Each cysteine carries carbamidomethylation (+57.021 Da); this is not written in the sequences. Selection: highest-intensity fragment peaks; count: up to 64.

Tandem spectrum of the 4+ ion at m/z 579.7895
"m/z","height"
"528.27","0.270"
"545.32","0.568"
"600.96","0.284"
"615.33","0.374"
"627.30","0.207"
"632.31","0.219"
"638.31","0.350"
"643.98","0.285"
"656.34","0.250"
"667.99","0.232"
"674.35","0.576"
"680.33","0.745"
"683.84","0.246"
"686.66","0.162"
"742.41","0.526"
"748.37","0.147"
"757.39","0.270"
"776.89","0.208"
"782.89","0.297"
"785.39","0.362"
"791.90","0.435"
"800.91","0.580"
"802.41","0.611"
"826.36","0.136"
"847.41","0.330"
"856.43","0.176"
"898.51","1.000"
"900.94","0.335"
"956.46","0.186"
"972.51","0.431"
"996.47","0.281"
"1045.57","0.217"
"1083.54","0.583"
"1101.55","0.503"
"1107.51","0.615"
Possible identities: {"TLTAEAESFLKEGIQEQLER and an aluminium ion in place of three protons (+23.958 Da), position not fixed by the fragments": 0.40}
Measured neutral mass: 2315.129 Da
Peak annotations:
528.27 → y4-NH3
600.96 → y15^3
627.30 → y10^2
643.98 → y16^3
656.34 → y5-H2O
674.35 → y5
683.84 → y11^2
748.37 → y12-H2O^2
757.39 → y12^2
785.39 → y6-NH3
791.90 → y13-H2O^2
800.91 → y13^2
802.41 → y6
856.43 → y14-H2O^2
900.94 → y15^2
956.46 → y16-H2O^2
972.51 → y8
1107.51 → y9-H2O

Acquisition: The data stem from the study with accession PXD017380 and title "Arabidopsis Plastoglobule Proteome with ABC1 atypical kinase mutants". The sample under study is from Arabidopsis thaliana. Sample details: strain: Col-0; time: 2.5 weeks growth; medium: soil, 16 hour photoperiod. Protease for the digest: trypsin. MS/MS acquired on Q Exactive.